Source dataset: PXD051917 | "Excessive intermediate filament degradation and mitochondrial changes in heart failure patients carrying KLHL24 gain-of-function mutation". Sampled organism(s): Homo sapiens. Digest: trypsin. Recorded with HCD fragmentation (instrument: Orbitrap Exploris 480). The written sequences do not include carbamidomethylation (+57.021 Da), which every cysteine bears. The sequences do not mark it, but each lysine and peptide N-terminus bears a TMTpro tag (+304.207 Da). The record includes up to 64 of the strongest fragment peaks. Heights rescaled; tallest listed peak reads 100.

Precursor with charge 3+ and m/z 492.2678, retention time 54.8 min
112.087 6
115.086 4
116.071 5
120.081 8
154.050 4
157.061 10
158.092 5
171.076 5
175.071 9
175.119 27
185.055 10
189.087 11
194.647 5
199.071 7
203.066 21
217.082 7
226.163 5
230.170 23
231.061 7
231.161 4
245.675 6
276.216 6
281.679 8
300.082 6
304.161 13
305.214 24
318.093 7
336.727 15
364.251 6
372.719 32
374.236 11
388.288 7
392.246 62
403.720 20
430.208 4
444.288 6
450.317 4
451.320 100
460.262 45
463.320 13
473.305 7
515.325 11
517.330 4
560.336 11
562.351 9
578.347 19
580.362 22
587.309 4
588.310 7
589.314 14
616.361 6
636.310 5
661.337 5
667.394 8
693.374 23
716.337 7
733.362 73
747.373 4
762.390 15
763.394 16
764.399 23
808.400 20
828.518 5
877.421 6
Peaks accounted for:
y1²⁺: 226.16
y2-H2O²⁺: 281.68
internal SDD-H2O: 300.08
cleaved tag: 305.21
internal SDD: 318.09
a1: 364.25
b1: 392.25
y1: 451.32
a2: 463.32
b2-H2O: 473.31
b3-H2O: 560.34
y2-H2O: 562.35
b3: 578.35
y2: 580.36
y3: 667.39
b4: 693.37
b5: 808.40
b6-H2O: 877.42
Best candidate: SVSDDSEK [99%]
PTMs: only the fixed ones
Precursor error: +0.5 ppm
Intensity explained: 39%
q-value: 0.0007
Protein: Cullin-3 (CUL3, Q13618)
Position in protein: 445-452
Taxon: Homo sapiens
Stretches of unproven order: V2-S3